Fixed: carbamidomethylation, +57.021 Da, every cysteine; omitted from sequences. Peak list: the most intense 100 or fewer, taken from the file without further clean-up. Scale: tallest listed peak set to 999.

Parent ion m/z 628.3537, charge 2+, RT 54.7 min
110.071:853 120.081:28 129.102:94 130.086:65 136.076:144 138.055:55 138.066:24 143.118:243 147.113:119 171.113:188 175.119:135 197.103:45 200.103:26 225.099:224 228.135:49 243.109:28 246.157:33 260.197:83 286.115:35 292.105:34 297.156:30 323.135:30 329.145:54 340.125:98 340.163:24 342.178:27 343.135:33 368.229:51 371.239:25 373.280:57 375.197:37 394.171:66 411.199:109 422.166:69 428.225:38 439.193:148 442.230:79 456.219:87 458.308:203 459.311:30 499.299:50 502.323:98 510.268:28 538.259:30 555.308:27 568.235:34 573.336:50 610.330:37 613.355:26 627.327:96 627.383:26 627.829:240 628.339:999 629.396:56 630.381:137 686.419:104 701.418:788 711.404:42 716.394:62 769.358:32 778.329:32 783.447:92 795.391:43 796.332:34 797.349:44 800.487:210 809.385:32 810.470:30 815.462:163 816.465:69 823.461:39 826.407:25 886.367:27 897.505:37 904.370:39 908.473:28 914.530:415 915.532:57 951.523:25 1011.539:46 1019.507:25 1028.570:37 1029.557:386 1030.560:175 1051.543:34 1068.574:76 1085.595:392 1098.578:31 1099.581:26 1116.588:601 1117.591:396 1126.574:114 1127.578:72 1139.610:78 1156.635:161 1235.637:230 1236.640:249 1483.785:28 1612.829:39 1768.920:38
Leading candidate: VAGNNVAQELIK
Probability correct: 99%
Close rivals: none in contention
PTMs: none | Elemental formula: C54H94N16O18 | Theoretical neutral mass: 1254.6932 Da | Error: -0.3 ppm | Intensity explained: 35% | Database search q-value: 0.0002 | Precursor neutral mass: 1254.693 Da
Fragment matches: 129.102 -> y1-H2O; 130.086 -> y1-NH3; 143.118 -> a2; 147.113 -> y1; 171.113 -> b2; 228.135 -> b3; 243.109 -> int AGN; 260.197 -> y2; 286.115 -> int GNN; 329.145 -> int AQE; 342.178 -> b4; 373.280 -> y3; 428.225 -> a5; 439.193 -> b5-NH3; 442.230 -> int AQEL; 456.219 -> b5; 502.323 -> y4; 538.259 -> b6-NH3; 613.355 -> y5-NH3; 630.381 -> y5; 701.418 -> y6; 800.487 -> y7; 897.505 -> y8-NH3; 914.530 -> y8; 915.532 -> y8 iso1; 1011.539 -> y9-NH3; 1028.570 -> y9; 1068.574 -> y10-NH3; 1085.595 -> y10; 1139.610 -> y11-NH3; 1156.635 -> y11

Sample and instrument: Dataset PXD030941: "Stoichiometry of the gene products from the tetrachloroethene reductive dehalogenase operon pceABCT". The peptides result from digestion with trypsin. Instrument for these spectra: Orbitrap Exploris 480.